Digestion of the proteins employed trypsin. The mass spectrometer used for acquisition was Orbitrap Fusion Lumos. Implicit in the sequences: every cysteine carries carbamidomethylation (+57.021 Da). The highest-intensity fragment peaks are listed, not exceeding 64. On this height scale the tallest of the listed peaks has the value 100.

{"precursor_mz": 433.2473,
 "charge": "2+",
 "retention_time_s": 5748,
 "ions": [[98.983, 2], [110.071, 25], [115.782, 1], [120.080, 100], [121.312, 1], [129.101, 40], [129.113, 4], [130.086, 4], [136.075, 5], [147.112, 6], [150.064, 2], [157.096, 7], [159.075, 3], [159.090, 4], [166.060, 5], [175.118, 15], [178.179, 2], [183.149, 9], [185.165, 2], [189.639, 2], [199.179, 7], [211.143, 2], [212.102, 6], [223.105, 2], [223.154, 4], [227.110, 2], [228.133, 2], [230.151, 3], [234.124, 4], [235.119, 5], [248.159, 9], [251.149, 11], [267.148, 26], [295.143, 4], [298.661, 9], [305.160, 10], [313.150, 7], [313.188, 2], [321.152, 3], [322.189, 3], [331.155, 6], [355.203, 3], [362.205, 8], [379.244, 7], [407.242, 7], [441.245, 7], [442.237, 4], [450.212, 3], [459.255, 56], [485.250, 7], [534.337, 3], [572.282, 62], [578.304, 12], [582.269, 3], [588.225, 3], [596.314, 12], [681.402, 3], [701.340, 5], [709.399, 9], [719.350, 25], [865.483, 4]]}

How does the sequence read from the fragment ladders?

The 2+ precursor at m/z 433.2473 corresponds to a neutral mass of 864.480 Da.

Reading the y ions from the C-terminus, with water plus a proton (19.018) as the start:
y1 147.112: +128.094 = K
y2 248.159: +101.047 = T
y3 362.205: +114.046 = N
y4 459.255: +97.050 = P
y5 596.314: +137.059 = H
y6 709.399: +113.085 = L/I
How far from the last y ion to MH+? 156.09 = a gap that may be R, or G + V (this step gives no order)

b series | from N-terminus | start H+ (1.007):
b(n) 157.096: +156.089 = a gap that may be R, or G + V (this step gives no order)
b(n) 407.242: +250.146 = a gap that may be H + L/I (this step gives no order)

Sequence with mass gaps: {156.089}LHPNTK. Any L could be I.

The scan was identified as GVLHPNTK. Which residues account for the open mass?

GV accounts for the 156.089 gap (calc. 156.090).
The peptide's calculated mass is 864.482 Da.

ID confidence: 0.99
Peak annotations:
110.071 imm H
129.101 a2
130.086 y1-NH3
147.112 y1
157.096 b2
230.151 y2-H2O
248.159 y2
298.661 y5++
313.150 internal PNT
355.203 y6++
362.205 y3
379.244 a4
407.242 b4
441.245 y4-H2O
450.212 internal HPNT
459.255 y4
578.304 y5-H2O
596.314 y5
709.399 y6
865.483 precursor